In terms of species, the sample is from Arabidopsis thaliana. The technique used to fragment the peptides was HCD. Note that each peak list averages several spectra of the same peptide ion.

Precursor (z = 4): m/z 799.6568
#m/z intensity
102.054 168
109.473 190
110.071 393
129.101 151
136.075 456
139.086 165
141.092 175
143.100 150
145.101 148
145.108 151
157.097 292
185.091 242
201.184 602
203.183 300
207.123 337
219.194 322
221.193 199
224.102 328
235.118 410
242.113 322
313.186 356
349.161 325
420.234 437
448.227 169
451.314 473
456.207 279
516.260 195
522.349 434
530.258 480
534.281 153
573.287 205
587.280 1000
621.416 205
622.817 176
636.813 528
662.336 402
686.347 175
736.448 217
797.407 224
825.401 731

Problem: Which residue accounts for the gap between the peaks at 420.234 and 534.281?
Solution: The distance between the peaks is 114.047, which fits the residue mass of asparagine (N), 114.043.

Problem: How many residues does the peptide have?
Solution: 24 residues in total.

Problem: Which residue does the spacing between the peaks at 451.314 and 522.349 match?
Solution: The spacing of 71.035 matches alanine (A), whose residue mass is 71.037.

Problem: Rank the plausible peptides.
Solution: (+304.21)-N(+0.98)NAGYPHNVVFDEDEIPSGVDVAK(+304.21)
Confidence: 90%
Other candidates: (+304.21)-NN(+0.98)AGYPHNVVFDEDEIPSGVDVAK(+304.21), probability 5%
The peaks do not settle the modification site.

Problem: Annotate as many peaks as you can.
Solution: imm E 102.05 | imm H 110.07 | GV-CO internal 129.10 | imm Y 136.08 | GV internal 157.10 | PS internal 185.09 | PH-CO internal 207.12 | PSG-H2O internal 224.10 | PH internal 235.12 | PSG internal 242.11 | NVV internal 313.19 | PHN internal 349.16 | b1 420.23 | PHNV internal 448.23 | y1 451.31 | PSGVD internal 456.21 | y2 522.35 | b7^2+ 530.26 | b2 534.28 | b8^2+ 587.28 | y3 621.42 | b9^2+ 636.81 | b4 662.34 | b10^2+ 686.35 | y4 736.45 | a5 797.41 | b5 825.40

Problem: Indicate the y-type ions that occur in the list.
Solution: y1, y2, y3 and y4.

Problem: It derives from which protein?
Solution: Plastocyanin major isoform, chloroplastic (DRT112, P42699), residues 99 to 122.

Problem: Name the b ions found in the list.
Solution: b1, b2, b4, b5, b7, b8, b9 and b10.

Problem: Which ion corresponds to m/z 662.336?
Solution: At m/z 662.336 the ion is b4, which denotes the first 4 residues (NNAG), charge 1+.